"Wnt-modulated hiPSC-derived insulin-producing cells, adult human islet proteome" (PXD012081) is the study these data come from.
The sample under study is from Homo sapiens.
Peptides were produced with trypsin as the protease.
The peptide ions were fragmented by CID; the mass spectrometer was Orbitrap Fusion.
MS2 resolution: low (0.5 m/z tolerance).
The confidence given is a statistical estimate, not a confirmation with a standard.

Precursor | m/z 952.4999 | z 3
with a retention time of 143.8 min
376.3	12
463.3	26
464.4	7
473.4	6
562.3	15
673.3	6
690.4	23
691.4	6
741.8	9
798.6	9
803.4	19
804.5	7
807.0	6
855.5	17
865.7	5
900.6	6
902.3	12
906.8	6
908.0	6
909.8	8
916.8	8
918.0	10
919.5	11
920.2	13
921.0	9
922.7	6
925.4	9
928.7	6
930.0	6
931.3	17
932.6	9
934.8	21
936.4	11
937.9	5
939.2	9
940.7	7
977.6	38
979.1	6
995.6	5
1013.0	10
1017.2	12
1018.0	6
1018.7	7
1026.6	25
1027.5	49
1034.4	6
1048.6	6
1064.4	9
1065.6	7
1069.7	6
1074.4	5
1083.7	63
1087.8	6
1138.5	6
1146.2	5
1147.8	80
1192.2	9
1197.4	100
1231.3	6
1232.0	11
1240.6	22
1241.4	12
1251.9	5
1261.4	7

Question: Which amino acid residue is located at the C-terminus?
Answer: Lysine, K.

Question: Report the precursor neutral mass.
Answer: 2854.478 Da; that is (m/z − 1.00728) times 3.

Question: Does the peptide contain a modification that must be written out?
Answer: Yes, the following: a TMT 6/10/11-plex tag on the N-terminus, carbamidomethylation on C10 and a TMT 6/10/11-plex tag on K21.

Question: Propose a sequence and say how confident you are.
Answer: [TMT6plex]-HPSVESVVQC[Carbamidomethyl]EIDEDVIQVSK[TMT6plex] (99%)

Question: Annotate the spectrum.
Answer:
mz,ion
376.3,y1
463.3,y2
464.4,y2 iso1
562.3,y3
673.3,y4-NH3
690.4,y4
691.4,y4 iso1
741.8,b11²⁺
803.4,y5
804.5,y5 iso1
855.5,b13²⁺
920.2,b14²⁺
977.6,b15²⁺
995.6,y15²⁺
1027.5,b16²⁺
1064.4,b8
1065.6,b8 iso1
1083.7,b17²⁺
1138.5,b18-H2O²⁺
1147.8,b18²⁺
1197.4,b19²⁺
1232.0,b20-NH3²⁺ or b20-H2O²⁺
1240.6,b20²⁺

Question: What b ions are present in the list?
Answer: b8, b11, b13, b14, b15, b16, b17, b18, b19 and b20.

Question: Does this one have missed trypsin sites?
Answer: No, none.

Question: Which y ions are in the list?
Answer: y1, y2, y3, y4, y5 and y15.

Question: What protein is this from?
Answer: Spermidine synthase (SRM, P19623), residues 114 to 134.